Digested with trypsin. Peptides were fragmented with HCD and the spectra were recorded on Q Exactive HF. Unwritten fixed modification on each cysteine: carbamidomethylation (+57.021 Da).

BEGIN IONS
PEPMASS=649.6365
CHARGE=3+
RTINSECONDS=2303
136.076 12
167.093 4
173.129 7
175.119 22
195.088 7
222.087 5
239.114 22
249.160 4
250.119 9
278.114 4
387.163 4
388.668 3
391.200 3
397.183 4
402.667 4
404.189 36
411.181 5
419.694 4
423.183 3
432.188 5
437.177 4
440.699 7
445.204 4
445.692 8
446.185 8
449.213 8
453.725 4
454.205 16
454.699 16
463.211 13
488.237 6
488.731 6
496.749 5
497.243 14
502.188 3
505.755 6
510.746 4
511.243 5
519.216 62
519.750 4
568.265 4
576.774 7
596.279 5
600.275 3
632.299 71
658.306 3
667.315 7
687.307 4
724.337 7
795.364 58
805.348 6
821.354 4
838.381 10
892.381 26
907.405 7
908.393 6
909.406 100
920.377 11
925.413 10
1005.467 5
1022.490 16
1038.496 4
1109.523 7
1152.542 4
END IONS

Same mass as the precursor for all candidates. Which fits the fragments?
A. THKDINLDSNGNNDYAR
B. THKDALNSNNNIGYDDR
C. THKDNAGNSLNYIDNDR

THKDNAGNSLNYIDNDR (C). Matched b and y ions per candidate: 2 for A, 2 for B and 21 for C.

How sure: 99%
Explained peaks:
ion	m/z
imm. Y	136.076
y1	175.119
b2	239.114
int NY-CO	250.119
int NY	278.114
y3-NH3	387.163
int LNY	391.200
y3	404.189
b8-NH3++	411.181
b8++	419.694
b9-H2O++	454.205
b9-NH3++	454.699
b9++	463.211
y4-NH3	502.188
b10-H2O++	510.746
b10-NH3++	511.243
y4	519.216
b10++	519.750
b11-NH3++	568.265
b11++	576.774
b5	596.279
y5	632.299
b12++	658.306
b6	667.315
b7	724.337
y6	795.364
b8-NH3	821.354
b8	838.381
y7-NH3	892.381
b9-H2O	907.405
b9-NH3	908.393
y7	909.406
b9	925.413
y8-NH3	1005.467
y8	1022.490
b10	1038.496
y9	1109.523
b11	1152.542